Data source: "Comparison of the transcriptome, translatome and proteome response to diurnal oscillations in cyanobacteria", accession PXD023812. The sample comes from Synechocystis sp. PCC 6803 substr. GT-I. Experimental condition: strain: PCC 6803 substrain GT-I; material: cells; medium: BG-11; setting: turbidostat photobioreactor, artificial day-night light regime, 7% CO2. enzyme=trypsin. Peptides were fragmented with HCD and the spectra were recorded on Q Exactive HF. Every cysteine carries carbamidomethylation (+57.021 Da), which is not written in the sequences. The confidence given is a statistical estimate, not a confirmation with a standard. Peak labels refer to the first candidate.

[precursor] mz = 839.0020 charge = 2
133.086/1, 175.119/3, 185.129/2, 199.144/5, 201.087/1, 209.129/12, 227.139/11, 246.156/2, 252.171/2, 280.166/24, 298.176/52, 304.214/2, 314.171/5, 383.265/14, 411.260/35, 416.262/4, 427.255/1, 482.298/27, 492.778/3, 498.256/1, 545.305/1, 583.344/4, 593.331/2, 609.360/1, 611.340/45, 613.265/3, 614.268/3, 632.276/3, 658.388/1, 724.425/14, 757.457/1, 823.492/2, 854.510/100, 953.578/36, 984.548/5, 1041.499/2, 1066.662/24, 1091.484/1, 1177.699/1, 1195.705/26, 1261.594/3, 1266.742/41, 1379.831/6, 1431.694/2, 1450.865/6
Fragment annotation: y8 at 854.51 | b3 at 298.18 | b6 at 611.34 | y12 at 1266.74 | y9 at 953.58 | b4 at 411.26 | b5 at 482.30 | y11 at 1195.71 | y10 at 1066.66 | b3-H2O at 280.17 | b7 at 724.43 | a4 at 383.27 | b2-H2O at 209.13 | b2 at 227.14 | y14 at 1450.87 | y13 at 1379.83 | a2 at 199.14 | int IAE at 314.17 | y4 at 416.26 | a6 at 583.34 | y1 at 175.12 | b8 at 823.49 | int AI at 185.13 | b6-H2O at 593.33 | y2 at 246.16 | y11-H2O at 1177.70 | y7 at 757.46 | int PVLEAV at 609.36 | y5 at 545.31 | int AE at 201.09 | y6 at 658.39 | int IAEL at 427.26
ID: [Delta:H(2)C(2)]-ISAIAELVPVLEAVAR [very likely]
PTMs: an acetaldehyde adduct on the N-terminus
Monoisotopic mass: 1675.9873 Da
Precursor mass error: +1.3 ppm
Matched intensity: 94%
Bond coverage: 13 of 15
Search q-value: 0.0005
Protein: Chaperonin GroEL 2 (groEL2, P22034)
Precursor neutral mass: 1675.989 Da
Residues whose order the peaks leave open: I1-S2, A13-V14